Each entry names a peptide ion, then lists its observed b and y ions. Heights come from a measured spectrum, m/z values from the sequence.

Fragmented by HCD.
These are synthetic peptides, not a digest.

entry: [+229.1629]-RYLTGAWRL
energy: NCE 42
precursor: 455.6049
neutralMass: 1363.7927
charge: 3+
# mass/charge, I, Annotation
132.102, 0.12, y1+
193.639, 0.80, b1++
275.171, 0.18, b2++
288.203, 0.22, y2+
331.713, 0.09, b3++
382.237, 0.06, b4++
386.271, 0.32, b1+
410.748, 0.69, b5++
446.266, 0.68, b6++
474.282, 0.38, y3+
539.306, 0.25, b7++
545.319, 0.28, y4+
602.341, 1.00, y5+
703.389, 0.71, y6+
816.473, 0.15, y7+
820.488, 0.26, b5+
891.525, 0.28, b6+
979.536, 0.11, y8+
//

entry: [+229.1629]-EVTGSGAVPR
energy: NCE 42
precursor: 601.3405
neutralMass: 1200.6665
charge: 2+
# mass/charge, I, Annotation
175.119, 0.47, y1+
272.172, 0.72, y2+
359.213, 0.85, b1+
371.240, 0.07, y3+
442.277, 0.04, y4+
458.281, 0.34, b2+
499.299, 0.09, y5+
559.329, 0.21, b3+
586.331, 0.09, y6+
616.350, 0.10, b4+
643.352, 0.21, y7+
703.382, 0.13, b5+
744.400, 0.33, y8+
760.404, 0.78, b6+
831.441, 1.00, b7+
843.468, 0.41, y9+
930.509, 0.23, b8+
//

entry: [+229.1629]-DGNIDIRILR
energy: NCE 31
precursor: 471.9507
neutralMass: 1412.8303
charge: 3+
# mass/charge, I, Annotation
175.119, 0.06, y1+
335.740, 1.00, y5++
345.197, 0.01, b1+
401.287, 0.03, y3+
507.283, 0.02, b7++
516.262, 0.07, b3+
535.327, 0.03, y9++
563.825, 0.01, b8++
620.367, 0.02, b9++
629.346, 0.09, b4+
744.373, 0.45, b5+
//

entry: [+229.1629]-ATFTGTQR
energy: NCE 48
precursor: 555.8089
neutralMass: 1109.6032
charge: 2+
# mass/charge, I, Annotation
175.119, 1.00, y1+
301.207, 0.52, b1+
303.178, 0.12, y2+
402.255, 0.69, b2+
404.225, 0.04, y3+
461.247, 0.13, y4+
549.323, 0.44, b3+
562.294, 0.08, y5+
650.371, 0.28, b4+
707.393, 0.32, b5+
709.363, 0.09, y6+
808.440, 0.05, b6+
810.410, 0.08, y7+
//